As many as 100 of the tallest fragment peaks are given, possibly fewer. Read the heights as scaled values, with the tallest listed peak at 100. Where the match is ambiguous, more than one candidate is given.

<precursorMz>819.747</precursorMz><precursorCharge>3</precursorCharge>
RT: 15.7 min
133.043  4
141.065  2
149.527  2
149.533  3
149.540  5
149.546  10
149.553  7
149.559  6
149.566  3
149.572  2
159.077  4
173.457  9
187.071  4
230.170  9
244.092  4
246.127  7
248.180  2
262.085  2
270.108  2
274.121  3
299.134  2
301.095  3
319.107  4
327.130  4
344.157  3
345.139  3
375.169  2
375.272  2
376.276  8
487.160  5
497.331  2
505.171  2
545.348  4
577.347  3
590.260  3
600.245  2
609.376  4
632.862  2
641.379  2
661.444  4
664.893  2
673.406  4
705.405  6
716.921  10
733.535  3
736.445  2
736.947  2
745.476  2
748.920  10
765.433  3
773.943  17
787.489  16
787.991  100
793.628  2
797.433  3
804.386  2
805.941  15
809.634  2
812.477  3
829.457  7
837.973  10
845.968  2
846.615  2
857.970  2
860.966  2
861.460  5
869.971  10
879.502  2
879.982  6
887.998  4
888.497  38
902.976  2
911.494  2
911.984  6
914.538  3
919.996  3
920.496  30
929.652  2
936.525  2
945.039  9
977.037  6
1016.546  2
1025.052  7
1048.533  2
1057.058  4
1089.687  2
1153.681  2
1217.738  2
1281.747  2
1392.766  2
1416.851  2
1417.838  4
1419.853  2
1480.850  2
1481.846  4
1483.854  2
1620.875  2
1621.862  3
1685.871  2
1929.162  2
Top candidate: GEGTC[Carbamidomethyl]ITQNSQQC[Carbamidomethyl]M[Oxidation]LK[TMT6plex]K[TMT6plex]
Est. probability: 0.99
Elemental formula: C94[13C]8H175N27[15N]2O34S3
Calculated monoisotopic mass: 2456.2227 Da
Explained intensity: 52%
Bonds covered: 15 of 16
Order not fixed by the main ion series: G1-E2
What each peak is: 133.043 [C(cam) immonium] | 159.077 [a2] | 187.071 [b2] | 230.170 [whole tag] | 244.092 [b3] | 301.095 [int(GTC[Carbamidomethyl]-H2O)] | 319.107 [int(GTC[Carbamidomethyl])] | 327.130 [b4-H2O] | 344.157 [int(TQN)] | 345.139 [b4] | 375.169 [int(TC[Carbamidomethyl]I)] | 376.276 [y1] | 487.160 [b5-H2O] | 497.331 [y4++] | 505.171 [b5] | 545.348 [y5-CH4SO++] | 577.347 [y5++] | 600.245 [b6-H2O] | 609.376 [y6-CH4SO++] | 632.862 [y6-NH3++] | 641.379 [y6++] | 673.406 [y7-CH4SO++] | 705.405 [y7++] | 716.921 [y8-CH4SO++] | 733.535 [y2] | 748.920 [y8++] | 773.943 [y9-CH4SO++] | 797.433 [y9-NH3++] | 805.941 [y9++] | 837.973 [y10-CH4SO++] | 846.615 [y3] | 860.966 [y10-H2O++] | 861.460 [y10-NH3++] | 869.971 [y10++] | 888.497 [y11-CH4SO++] | 911.494 [y11-H2O++] | 911.984 [y11-NH3++] | 920.496 [y11++] | 929.652 [y4-CH4SO] | 945.039 [y12-CH4SO++] | 977.037 [y12++] | 1025.052 [y13-CH4SO++] | 1048.533 [y13-NH3++] | 1057.058 [y13++] | 1089.687 [y5-CH4SO] | 1153.681 [y5] | 1217.738 [y6-CH4SO] | 1281.747 [y6] | 1392.766 [y7-NH3]

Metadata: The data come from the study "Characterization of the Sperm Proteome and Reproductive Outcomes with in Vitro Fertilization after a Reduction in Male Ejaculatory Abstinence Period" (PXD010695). The origin of the sample is Homo sapiens. Conditions of this sample: material: sperm from semen; clinical group: normal. The sample was digested using trypsin. Precursors were fragmented using HCD; instrument: Orbitrap Fusion.